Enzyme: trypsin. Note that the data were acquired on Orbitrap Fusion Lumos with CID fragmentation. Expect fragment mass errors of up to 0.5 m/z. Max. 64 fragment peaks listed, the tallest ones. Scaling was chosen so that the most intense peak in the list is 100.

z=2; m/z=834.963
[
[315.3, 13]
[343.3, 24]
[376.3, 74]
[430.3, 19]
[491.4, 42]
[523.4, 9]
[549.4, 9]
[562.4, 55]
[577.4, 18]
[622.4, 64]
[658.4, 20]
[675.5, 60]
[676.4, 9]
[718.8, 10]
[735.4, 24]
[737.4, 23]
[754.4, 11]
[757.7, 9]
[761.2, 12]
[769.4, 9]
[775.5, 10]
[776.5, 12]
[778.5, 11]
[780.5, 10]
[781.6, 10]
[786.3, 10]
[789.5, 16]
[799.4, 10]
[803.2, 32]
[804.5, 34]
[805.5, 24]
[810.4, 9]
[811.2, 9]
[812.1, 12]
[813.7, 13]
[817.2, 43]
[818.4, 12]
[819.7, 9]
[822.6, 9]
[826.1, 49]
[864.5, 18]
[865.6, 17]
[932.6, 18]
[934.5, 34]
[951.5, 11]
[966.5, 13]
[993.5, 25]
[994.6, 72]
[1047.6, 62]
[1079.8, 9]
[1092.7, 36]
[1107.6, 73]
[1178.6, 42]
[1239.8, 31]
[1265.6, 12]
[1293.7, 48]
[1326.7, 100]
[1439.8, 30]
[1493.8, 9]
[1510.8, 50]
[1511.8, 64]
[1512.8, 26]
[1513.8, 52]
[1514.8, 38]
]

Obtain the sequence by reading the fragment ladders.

The precursor appears at m/z 834.963 with charge 2+; its neutral mass is 1667.911 Da.

y series, read from the C-terminus, starting from water plus a proton (19.018):
y1 376.3: +357.3 = K(+229.16)
y2 562.4: +186.1 = W
y3 675.5: +113.1 = L/I
y4 804.5: +129.0 = E
y5 932.6: +128.1 = Q
y6 1092.7: +160.1 = C(+57.02)
y7 1239.8: +147.1 = F
y8 1326.7: +86.9 = S
Delta mass, final y ion to intact peptide (MH+): 342.2 = L/I with the terminal +229.16

From a start of one proton (1.007), the b ions read from the N-terminal end:
b1 343.3: +342.3 = L/I with the terminal +229.16
b2 430.3: +87.0 = S
b3 577.4: +147.1 = F
b4 737.4: +160.0 = C(+57.02)
b5 865.6: +128.2 = Q
b6 994.6: +129.0 = E
b7 1107.6: +113.0 = L/I
b8 1293.7: +186.1 = W
Interval from the last b ion to the full peptide (MH+ less H2O): 357.2 = K(+229.16)

The match is the peptide [TMT6plex]-LSFC[Carbamidomethyl]QELWK[TMT6plex]. Its calculated mass is 1667.911 Da. The steps do not tell L from I, so the letters chosen there are not shown by the ladders.

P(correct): 99%
Assigned peaks: 315.3 a1 | 343.3 b1 | 376.3 y1 | 430.3 b2 | 549.4 a3 | 562.4 y2 | 577.4 b3 | 658.4 y3-NH3 | 675.5 y3 | 676.4 y3 iso1 | 737.4 b4 | 804.5 y4 | 826.1 precursor-H2O²⁺ | 865.6 b5 | 932.6 y5 | 966.5 a6 | 994.6 b6 | 1092.7 y6 | 1107.6 b7 | 1239.8 y7 | 1293.7 b8 | 1326.7 y8